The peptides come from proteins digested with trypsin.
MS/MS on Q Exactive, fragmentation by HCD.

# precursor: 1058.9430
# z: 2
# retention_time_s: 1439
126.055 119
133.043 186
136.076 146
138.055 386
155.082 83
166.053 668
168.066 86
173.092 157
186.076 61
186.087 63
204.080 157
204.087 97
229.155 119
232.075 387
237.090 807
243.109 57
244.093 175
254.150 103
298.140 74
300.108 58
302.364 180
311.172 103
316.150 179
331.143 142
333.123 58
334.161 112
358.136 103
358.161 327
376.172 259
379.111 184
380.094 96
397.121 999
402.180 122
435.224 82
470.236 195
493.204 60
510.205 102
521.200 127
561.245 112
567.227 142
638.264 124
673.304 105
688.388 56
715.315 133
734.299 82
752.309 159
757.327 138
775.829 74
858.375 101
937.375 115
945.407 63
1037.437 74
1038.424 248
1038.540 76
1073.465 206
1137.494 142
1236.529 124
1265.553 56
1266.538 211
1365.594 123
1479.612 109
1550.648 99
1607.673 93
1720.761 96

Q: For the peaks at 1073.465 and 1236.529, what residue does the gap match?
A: Between the peaks lies a gap of 163.064, matching tyrosine (Y), for which the residue mass is 163.063.

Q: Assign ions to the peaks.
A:
y_1: 166.05
y_2: 237.09
y_3: 397.12
y_4: 510.21
y_5: 567.23
y_6: 638.26
y_7: 752.31
b_2: 244.09
b_3: 358.14
b_4: 521.20
b_6: 757.33
b_7: 858.38
b_8: 945.41
b_10: 1073.47
b_11: 1236.53
b_13: 1479.61
b_14: 1550.65
b_14^2: 775.83
b_15: 1607.67
b_16: 1720.76
y_2-CH4SO: 173.09
y_3-CH4SO: 333.12
y_3-H2O: 379.11
b_9-NH3^2: 493.20
int. NA: 186.09
int. C(cam)A-CO: 204.08
int. C(cam)A: 232.08
int. QN: 243.11
int. GLC(cam): 331.14
int. AGLC(cam): 402.18
C(cam) immonium: 133.04
Y immonium: 136.08

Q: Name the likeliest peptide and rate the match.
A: DQNYVHTSGAYENAGLC(cam)AM(ox) - 0.99